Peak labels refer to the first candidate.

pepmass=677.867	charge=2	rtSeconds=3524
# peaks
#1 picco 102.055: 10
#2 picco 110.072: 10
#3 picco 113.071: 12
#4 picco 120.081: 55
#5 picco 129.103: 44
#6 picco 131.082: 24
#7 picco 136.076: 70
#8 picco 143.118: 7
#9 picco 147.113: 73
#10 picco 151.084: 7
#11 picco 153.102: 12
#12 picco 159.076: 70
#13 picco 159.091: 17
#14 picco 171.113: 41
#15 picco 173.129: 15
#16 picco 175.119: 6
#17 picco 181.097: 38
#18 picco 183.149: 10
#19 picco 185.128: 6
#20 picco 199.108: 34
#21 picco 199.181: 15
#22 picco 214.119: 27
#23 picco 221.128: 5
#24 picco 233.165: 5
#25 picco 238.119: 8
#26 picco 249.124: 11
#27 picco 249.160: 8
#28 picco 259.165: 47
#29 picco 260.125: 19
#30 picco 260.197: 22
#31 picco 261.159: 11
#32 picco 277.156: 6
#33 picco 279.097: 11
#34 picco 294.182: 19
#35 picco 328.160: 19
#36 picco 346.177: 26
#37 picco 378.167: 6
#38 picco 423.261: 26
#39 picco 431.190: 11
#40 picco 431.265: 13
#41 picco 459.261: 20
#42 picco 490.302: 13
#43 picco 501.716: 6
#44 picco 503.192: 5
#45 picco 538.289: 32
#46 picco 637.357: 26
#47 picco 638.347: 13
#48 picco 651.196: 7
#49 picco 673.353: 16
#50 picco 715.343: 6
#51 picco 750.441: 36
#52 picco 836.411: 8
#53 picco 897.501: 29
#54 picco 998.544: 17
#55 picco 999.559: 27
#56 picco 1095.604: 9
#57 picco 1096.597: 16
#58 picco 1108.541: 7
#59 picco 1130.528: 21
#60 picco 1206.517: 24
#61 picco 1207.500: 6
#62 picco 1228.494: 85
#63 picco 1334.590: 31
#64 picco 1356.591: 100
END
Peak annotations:
m/z 120.08: F immonium
m/z 129.10: y1-18
m/z 131.08: a2
m/z 136.08: Y immonium
m/z 147.11: y1
m/z 159.08: b2
m/z 260.13: b3
m/z 260.20: y2
m/z 346.18: internal PTF
m/z 378.17: internal VDY
m/z 423.26: y3
m/z 459.26: internal PTFL
m/z 538.29: y4
m/z 637.36: y5
m/z 673.35: internal PTFLVD
m/z 750.44: y6
m/z 897.50: y7
m/z 1095.60: y9
Sequence: TGTPTFLVDYLK (confident)
Mods: none
Formula: C64H99N13O19
Calculated mass: 1353.7180 Da
Share of listed intensity explained: 42%
Bonds covered: 9 of 11

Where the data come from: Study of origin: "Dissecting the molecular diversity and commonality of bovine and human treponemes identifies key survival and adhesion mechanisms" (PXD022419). Sample details: organism: Treponema pedis; material: cell pellet. Digestion was done with trypsin. Acquired on Q Exactive.